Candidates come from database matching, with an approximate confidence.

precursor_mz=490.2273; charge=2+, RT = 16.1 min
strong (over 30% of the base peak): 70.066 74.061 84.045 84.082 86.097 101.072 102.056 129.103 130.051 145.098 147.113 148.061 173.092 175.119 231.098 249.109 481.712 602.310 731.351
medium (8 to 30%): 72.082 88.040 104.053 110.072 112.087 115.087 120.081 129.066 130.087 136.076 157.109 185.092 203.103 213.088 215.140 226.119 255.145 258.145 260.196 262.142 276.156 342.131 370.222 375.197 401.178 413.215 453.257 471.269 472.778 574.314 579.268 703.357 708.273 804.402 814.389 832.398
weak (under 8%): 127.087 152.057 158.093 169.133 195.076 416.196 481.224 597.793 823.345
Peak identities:
* 175.119 = y1
* 579.268 = y4
* 823.345 = y6
* 401.178 = b3
* 708.273 = b5
* 157.109 = y1-H2O
* 158.093 = y1-NH3
* 255.145 = y2-NH3
* 481.224 = precursor-H2O++
* 481.712 = precursor-NH3++
* 70.066 = immonium P
* 84.045 = immonium E-H2O
* 88.040 = immonium D
* 102.056 = immonium E
* 112.087 = immonium R-NH3
* 120.081 = immonium F
Suggested sequence: REDFC(cam)PR 0.90
Modifications: carbamidomethylation on C5
Precursor error: +6.0 ppm
Explained intensity: 27%
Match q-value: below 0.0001
Source protein: Nonsense-mediated mRNA decay factor SMG9 (SMG9, Q9H0W8)
Stretches of unproven order: E2-D3, F4-C5

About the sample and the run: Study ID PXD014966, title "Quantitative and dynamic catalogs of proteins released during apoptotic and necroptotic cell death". This sample is of Homo sapiens origin. Sample details: treatment: vehicle (DMSO); time: 7 h; method: label-free. Proteolytic enzyme: trypsin. Fragmentation was carried out by HCD.